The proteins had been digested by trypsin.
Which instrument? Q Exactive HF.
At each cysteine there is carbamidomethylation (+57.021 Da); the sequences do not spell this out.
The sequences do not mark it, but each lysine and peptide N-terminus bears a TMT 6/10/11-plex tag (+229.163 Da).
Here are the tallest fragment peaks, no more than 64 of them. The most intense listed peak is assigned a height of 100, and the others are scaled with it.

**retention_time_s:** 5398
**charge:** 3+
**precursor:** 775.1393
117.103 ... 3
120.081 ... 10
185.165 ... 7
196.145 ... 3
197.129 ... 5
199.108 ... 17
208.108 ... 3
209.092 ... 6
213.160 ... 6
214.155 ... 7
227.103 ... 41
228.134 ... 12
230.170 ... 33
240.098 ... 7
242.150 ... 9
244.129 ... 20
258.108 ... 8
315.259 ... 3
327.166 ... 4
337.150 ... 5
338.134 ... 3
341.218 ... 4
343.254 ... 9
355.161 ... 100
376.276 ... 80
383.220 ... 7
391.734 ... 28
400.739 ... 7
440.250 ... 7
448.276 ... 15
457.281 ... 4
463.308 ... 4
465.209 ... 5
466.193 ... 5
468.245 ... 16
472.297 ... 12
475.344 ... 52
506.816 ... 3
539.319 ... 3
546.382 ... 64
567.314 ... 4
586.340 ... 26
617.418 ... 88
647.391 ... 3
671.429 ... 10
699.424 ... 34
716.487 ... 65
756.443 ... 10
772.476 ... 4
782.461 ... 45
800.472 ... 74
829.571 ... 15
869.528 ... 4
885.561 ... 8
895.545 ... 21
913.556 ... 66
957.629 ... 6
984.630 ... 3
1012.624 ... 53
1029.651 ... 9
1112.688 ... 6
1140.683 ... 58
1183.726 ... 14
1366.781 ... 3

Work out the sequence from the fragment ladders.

Precursor (3+) at m/z 775.1393: neutral mass 2322.396 Da.

Start at 19.018 (water plus a proton) and follow the y series from the C-terminus:
y1 376.276: +357.258 = K(+229.16)
y2 475.344: +99.068 = V
y3 546.382: +71.038 = A
y4 617.418: +71.036 = A
y5 716.487: +99.069 = V
y6 829.571: +113.084 = L/I
y7 957.629: +128.058 = Q
y9 1183.726: +226.097 = maybe E + P; order not shown
Subtracting the last y ion from MH+: 1139.68 = a gap, not read here

b series read N-terminus first; origin at a proton (1.007):
b1 343.254: +342.247 = L/I with the terminal +229.16
b2 472.297: +129.043 = E
b3 586.340: +114.043 = N
b4 699.424: +113.084 = L/I
b5 800.472: +101.048 = T
b6 913.556: +113.084 = L/I
b7 1012.624: +99.068 = V
b8 1140.683: +128.059 = Q
b10 1366.781: +226.098 = maybe E + P; order not shown

Sequence with mass gaps: LENLTLVQ[gap 226.098]QLVAAVK. L = Leu or Ile.

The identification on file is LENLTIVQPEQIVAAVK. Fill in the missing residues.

226.098: PE, 226.095 by calculation
Calculated mass 2322.393 Da; observed 2322.396 Da.

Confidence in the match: 99%
Explained peaks:
mz,ion
355.161,int(QPE)
617.418,y4
376.276,y1
800.472,b5
913.556,b6
716.487,y5
546.382,y3
1140.683,b8
1012.624,b7
475.344,y2
782.461,b5-H2O
227.103,int(PE)
699.424,b4
230.170,intact tag
586.340,b3
895.545,b6-H2O
199.108,int(PE-CO)
468.245,int(PEQI)
829.571,y6
1183.726,y9
228.134,int(NL)
472.297,b2
671.429,a4
242.150,int(QI)
343.254,b1
258.108,int(EQ)
885.561,a6
214.155,int(QI-CO)
240.098,int(EQ-H2O)
185.165,int(IV-CO)
957.629,y7
209.092,int(PE-H2O)
213.160,int(IV)
1112.688,a8
337.150,int(QPE-H2O)
567.314,int(PEQIV)
772.476,a5
341.218,int(IVQ)
1366.781,b10
315.259,a1
647.391,y10-H2O 2+
984.630,a7